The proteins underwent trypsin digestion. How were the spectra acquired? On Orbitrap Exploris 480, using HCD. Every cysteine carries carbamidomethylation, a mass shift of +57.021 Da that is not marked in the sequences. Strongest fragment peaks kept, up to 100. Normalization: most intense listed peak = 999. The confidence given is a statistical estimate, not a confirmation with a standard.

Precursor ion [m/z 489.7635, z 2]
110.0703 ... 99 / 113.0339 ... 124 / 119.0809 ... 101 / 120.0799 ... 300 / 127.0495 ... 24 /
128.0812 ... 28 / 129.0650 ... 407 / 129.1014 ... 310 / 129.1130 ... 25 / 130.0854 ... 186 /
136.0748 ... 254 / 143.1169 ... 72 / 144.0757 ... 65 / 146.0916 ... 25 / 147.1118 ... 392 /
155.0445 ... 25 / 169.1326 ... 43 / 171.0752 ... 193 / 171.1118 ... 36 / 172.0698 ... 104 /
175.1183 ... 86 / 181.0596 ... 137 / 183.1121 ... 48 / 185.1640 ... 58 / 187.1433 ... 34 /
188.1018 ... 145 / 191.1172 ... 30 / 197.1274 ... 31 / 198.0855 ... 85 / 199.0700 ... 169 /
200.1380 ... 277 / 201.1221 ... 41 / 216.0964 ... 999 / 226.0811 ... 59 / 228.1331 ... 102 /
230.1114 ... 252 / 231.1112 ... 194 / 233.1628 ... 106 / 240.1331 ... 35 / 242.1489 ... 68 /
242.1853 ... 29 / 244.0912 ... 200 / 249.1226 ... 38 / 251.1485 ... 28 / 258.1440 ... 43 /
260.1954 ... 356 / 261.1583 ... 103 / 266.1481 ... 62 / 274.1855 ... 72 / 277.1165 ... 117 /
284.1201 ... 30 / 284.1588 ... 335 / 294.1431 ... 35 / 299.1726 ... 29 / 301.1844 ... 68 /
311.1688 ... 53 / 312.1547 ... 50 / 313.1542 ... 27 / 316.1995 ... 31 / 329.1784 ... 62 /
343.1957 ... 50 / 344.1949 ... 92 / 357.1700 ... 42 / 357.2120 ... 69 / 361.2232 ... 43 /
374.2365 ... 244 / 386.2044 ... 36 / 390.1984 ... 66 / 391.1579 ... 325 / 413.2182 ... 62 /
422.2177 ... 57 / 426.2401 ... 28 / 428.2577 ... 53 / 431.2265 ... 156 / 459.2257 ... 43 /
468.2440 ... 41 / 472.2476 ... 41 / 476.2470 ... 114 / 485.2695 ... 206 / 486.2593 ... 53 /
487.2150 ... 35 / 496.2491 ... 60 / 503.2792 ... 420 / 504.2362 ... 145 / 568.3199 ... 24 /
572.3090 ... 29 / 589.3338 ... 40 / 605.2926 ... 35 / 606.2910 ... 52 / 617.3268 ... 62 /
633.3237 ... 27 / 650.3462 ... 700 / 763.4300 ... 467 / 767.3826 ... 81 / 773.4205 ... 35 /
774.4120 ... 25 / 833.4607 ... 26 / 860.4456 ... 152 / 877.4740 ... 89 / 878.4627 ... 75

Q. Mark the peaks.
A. 147.11 -> y1, 260.20 -> y2, 374.24 -> y3, 503.28 -> y4, 650.35 -> y5, 763.43 -> y6, 877.47 -> y7, 216.10 -> b2, 329.18 -> b3, 476.25 -> b4, 605.29 -> b5, 129.10 -> y1-18, 130.09 -> y1-17, 242.19 -> y2-18, 357.21 -> y3-17, 485.27 -> y4-18, 633.32 -> y5-17, 860.45 -> y7-17, 198.09 -> b2-18, 199.07 -> b2-17, 311.17 -> b3-18, 312.15 -> b3-17, 459.23 -> b4-17, 188.10 -> a2, 301.18 -> a3, 200.14 -> int. NL-28, 226.08 -> int. EN-18, 228.13 -> int. NL, 233.16 -> int. LF-28, 244.09 -> int. EN, 249.12 -> int. FE-28, 261.16 -> int. LF, 277.12 -> int. FE, 390.20 -> int. LFE, 391.16 -> int. FEN, 120.08 -> immonium F

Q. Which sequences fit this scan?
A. TNLFENIK (high)

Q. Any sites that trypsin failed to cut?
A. It has none.